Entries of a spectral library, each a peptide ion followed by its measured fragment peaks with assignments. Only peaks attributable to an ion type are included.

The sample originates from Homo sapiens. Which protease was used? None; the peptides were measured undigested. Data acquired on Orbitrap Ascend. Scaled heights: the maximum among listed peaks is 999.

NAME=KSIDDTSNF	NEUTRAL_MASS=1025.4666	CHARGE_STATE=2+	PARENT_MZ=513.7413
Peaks
(120.081 999) immonium F
(166.086 537) y1
(444.247 226) b4
(559.273 297) b5
(642.312 228) b6-H2O
(660.321 259) b6
(747.357 240) b7
(844.376 285) b8-NH3
(861.398 424) b8
END
Certainty: 0.99

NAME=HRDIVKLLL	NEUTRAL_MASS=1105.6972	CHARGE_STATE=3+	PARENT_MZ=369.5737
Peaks
(110.071 150) immonium H
(132.102 146) y1
(147.588 75) b2 2+
(261.643 76) b4 2+
(409.195 528) b3
(488.310 74) b8 2+
(522.278 196) b4
(593.351 265) a5
(621.347 567) b5
(749.443 577) b6
(834.532 425) a7
(844.516 999) b7-H2O
(862.526 640) b7
(1106.703 369) precursor
END
Certainty: 0.99

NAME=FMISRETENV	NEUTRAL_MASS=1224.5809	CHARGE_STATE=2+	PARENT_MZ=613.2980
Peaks
(120.081 246) immonium F
(215.103 62) y2-NH3
(232.130 70) y2
(251.121 547) a2
(279.117 162) b2
(834.393 394) y7
(865.425 109) b7
(929.474 44) y8-H2O
(947.480 999) y8
(994.470 445) b8
(1078.524 151) y9
(1108.512 125) b9
END
Certainty: 0.99